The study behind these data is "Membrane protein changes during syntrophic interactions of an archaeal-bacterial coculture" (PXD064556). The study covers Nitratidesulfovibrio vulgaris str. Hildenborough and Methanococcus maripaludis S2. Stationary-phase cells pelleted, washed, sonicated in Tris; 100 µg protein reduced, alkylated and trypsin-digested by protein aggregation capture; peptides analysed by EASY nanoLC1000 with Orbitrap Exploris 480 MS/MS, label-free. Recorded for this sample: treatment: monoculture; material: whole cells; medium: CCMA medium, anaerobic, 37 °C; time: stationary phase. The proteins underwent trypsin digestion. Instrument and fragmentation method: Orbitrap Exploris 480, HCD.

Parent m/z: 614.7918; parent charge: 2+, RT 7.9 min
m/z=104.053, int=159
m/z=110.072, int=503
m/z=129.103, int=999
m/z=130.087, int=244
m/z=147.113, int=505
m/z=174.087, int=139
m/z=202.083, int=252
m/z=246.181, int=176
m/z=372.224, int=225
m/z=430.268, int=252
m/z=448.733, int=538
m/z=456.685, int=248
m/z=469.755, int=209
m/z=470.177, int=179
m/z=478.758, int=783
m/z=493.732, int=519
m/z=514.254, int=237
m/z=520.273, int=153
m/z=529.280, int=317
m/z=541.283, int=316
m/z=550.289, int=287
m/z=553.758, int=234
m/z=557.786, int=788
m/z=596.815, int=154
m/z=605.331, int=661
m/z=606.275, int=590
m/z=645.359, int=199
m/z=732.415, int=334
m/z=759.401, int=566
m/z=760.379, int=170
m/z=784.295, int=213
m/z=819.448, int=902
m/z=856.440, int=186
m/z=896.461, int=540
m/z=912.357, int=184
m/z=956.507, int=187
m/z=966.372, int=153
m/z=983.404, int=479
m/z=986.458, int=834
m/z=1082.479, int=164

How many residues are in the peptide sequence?
Number of residues: 11.

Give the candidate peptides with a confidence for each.
1. NSMHNAEQAVK - 0.99

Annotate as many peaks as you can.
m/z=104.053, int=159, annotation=imm(M)
m/z=110.072, int=503, annotation=imm(H)
m/z=129.103, int=999, annotation=y1-H2O
m/z=130.087, int=244, annotation=y1-NH3
m/z=147.113, int=505, annotation=y1
m/z=174.087, int=139, annotation=a2
m/z=202.083, int=252, annotation=b2
m/z=246.181, int=176, annotation=y2
m/z=372.224, int=225, annotation=?
m/z=430.268, int=252, annotation=?
m/z=448.733, int=538, annotation=y8++
m/z=456.685, int=248, annotation=b8++
m/z=469.755, int=209, annotation=?
m/z=470.177, int=179, annotation=b4
m/z=478.758, int=783, annotation=?
m/z=493.732, int=519, annotation=?
m/z=514.254, int=237, annotation=y9++
m/z=520.273, int=153, annotation=?
m/z=529.280, int=317, annotation=?
m/z=541.283, int=316, annotation=?
m/z=550.289, int=287, annotation=?
m/z=553.758, int=234, annotation=?
m/z=557.786, int=788, annotation=?
m/z=596.815, int=154, annotation=?
m/z=605.331, int=661, annotation=?
m/z=606.275, int=590, annotation=prec-NH3++
m/z=645.359, int=199, annotation=y6
m/z=732.415, int=334, annotation=?
m/z=759.401, int=566, annotation=y7
m/z=760.379, int=170, annotation=?
m/z=784.295, int=213, annotation=b7
m/z=819.448, int=902, annotation=?
m/z=856.440, int=186, annotation=?
m/z=896.461, int=540, annotation=y8
m/z=912.357, int=184, annotation=b8
m/z=956.507, int=187, annotation=?
m/z=966.372, int=153, annotation=b9-NH3
m/z=983.404, int=479, annotation=b9
m/z=986.458, int=834, annotation=?
m/z=1082.479, int=164, annotation=b10
Probable co-eluting peptide: IGTHSGRFPQK, charge 2, m/z 614.33; its peaks: y3 = 372.224; y6 = 732.415; y7 = 819.448; b8 = 856.440; y8 = 956.507